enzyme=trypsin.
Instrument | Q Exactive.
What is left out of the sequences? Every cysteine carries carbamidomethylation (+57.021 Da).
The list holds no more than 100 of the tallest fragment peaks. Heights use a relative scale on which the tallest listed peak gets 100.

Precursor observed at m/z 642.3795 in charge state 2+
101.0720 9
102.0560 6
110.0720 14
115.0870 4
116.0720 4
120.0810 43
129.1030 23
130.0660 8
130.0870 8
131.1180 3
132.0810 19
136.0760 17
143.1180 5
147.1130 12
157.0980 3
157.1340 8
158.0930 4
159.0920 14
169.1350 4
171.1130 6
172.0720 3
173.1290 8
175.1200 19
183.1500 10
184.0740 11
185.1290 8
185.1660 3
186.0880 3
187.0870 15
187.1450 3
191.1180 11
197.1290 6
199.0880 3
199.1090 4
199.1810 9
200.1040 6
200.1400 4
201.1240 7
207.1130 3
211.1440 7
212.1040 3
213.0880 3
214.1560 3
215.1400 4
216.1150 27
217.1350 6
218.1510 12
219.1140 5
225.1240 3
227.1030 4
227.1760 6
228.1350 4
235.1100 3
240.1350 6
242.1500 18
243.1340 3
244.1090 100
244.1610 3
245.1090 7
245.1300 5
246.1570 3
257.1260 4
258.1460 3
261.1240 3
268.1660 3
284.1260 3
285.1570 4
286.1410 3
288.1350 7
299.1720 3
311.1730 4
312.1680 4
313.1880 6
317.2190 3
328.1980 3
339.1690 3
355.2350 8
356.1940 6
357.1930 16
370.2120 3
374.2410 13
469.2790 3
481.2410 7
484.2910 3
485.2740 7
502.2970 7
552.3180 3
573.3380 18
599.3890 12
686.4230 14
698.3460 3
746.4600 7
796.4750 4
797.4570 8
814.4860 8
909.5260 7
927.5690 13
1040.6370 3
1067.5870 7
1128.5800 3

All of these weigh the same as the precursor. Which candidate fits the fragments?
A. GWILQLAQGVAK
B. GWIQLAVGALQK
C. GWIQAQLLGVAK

Option A.

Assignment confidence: 0.99
Marked peaks:
147.1130: y1
218.1510: y2
317.2190: y3
374.2410: y4
502.2970: y5
573.3380: y6
686.4230: y7
814.4860: y8
927.5690: y9
244.1090: b2
357.1930: b3
129.1030: y1-H2O
130.0870: y1-NH3
200.1400: y2-H2O
201.1240: y2-NH3
485.2740: y5-NH3
797.4570: y8-NH3
216.1150: a2
228.1350: GVA internal
257.1260: AQG internal
285.1570: QGV internal
313.1880: QLA internal
355.2350: ILQ internal
356.1940: AQGV internal
370.2120: LAQG internal
101.0720: immonium Q
159.0920: immonium W